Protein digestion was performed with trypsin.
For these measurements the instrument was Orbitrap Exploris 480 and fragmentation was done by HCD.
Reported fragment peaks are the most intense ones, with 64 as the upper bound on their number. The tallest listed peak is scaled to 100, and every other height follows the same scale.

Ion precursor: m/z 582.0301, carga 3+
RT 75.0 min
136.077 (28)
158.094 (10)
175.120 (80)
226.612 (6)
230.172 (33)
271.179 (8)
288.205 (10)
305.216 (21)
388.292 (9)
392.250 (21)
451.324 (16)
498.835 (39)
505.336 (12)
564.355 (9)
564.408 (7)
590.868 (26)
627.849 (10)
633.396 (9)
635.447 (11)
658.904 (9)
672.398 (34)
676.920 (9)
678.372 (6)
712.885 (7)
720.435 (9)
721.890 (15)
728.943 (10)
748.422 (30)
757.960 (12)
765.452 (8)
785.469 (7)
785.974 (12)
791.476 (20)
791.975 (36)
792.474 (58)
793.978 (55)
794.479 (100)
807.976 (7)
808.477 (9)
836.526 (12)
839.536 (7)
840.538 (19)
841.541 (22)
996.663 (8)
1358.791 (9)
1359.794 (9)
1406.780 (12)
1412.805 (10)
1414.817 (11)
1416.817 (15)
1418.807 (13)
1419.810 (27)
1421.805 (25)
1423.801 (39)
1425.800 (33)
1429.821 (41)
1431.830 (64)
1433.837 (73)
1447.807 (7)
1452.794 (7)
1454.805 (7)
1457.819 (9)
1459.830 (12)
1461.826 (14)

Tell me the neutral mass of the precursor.
1743.068 Da, calculated as (m/z − 1.00728) × 3.

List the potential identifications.
[TMTpro]-SLQDK[TMTpro]YLLR
How sure: 0.99

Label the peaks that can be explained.
175.120 (y1); 288.205 (y2); 564.355 (y4); 996.663 (y5); 498.835 (y5++); 676.920 (y8++); 392.250 (b1); 505.336 (b2); 633.396 (b3); 748.422 (b4); 590.868 (b5++); 672.398 (b6++); 728.943 (b7++); 158.094 (y1-NH3); 271.179 (y2-NH3); 720.435 (b7-NH3++); 136.077 (Y immonium); 305.216 (cleaved tag)